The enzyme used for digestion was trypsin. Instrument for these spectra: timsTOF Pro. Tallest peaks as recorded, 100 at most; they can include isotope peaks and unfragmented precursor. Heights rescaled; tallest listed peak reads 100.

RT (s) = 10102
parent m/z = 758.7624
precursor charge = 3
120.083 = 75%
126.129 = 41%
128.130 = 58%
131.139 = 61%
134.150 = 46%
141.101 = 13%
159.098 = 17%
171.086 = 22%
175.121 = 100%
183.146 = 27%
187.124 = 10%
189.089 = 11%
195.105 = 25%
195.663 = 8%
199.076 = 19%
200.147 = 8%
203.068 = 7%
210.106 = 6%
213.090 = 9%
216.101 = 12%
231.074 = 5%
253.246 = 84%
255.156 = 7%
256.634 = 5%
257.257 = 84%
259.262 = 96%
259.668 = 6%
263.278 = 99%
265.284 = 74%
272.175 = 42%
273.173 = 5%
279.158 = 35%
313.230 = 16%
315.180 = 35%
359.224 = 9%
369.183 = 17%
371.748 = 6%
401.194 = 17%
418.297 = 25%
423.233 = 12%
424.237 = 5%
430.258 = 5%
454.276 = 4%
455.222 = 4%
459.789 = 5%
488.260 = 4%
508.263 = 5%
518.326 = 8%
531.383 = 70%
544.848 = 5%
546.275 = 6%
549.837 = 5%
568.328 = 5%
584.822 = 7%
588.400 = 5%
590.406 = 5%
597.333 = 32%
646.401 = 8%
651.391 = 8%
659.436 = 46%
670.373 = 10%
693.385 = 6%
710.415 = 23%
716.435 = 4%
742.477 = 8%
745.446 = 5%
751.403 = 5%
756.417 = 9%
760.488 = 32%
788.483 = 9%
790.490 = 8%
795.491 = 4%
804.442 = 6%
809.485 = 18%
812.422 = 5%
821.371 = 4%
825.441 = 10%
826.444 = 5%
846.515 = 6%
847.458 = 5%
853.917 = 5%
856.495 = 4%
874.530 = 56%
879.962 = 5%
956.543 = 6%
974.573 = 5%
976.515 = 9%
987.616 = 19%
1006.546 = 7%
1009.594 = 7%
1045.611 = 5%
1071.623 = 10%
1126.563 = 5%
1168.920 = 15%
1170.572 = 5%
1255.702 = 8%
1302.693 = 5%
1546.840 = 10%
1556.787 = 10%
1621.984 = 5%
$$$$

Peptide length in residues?
17 residues long.

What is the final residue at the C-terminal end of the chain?
Arginine (R).

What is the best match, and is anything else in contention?
[TMTpro]-ILQTNITDDFVIPLDPR
Match probability: 99%

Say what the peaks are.
| m/z | ion |
|---|---|
| 120.083 | Imm-F |
| 126.129 | reporter ion |
| 128.130 | reporter ion |
| 131.139 | reporter ion |
| 134.150 | reporter ion |
| 175.121 | y1 |
| 272.175 | y2 |
| 369.183 | y3-H2O |
| 418.297 | b1 |
| 531.383 | b2 |
| 597.333 | y5 |
| 659.436 | b3 |
| 693.385 | y6-NH3 |
| 710.415 | y6 |
| 742.477 | b4-H2O |
| 760.488 | b4 |
| 809.485 | y7 |
| 874.530 | b5 |
| 956.543 | y8 |
| 987.616 | b6 |
| 1071.623 | b7-NH3 |
| 1546.840 | b11-H2O |

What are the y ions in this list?
y1, y2, y5, y6, y7 and y8.

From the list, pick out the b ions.
b1, b2, b3, b4, b5 and b6.

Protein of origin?
Midasin (Mdn1, A0A9J7FJL6), residues 2578 to 2594; number of other genes with the same peptide: 1.